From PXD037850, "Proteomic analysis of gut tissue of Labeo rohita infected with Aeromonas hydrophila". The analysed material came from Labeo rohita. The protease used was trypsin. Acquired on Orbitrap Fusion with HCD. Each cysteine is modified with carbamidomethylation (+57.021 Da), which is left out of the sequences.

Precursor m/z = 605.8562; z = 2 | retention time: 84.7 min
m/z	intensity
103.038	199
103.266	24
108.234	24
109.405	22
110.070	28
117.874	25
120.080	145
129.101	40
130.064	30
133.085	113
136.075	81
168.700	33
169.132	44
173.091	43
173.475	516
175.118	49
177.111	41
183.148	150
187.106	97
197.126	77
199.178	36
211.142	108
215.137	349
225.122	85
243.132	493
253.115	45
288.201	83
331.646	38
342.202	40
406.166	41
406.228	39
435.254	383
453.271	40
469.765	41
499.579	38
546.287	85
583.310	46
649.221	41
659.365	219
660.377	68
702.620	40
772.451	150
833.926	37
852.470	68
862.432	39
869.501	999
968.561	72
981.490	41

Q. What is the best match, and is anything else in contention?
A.
- ELVPLIEELR, probability 0.99

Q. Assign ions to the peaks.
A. y7 869.501 | b2 243.132 | y7++ 435.254 | a2 215.137 | y5 659.365 | int(PL-CO) 183.148 | y6 772.451 | int(PL) 211.142 | y4 546.287 | b2-H2O 225.122 | y2 288.201 | int(VP) 197.126 | y8 968.561 | y7-NH3 852.470 | y1 175.118 | int(VP-CO) 169.132 | int(PLIE) 453.271 | b3 342.202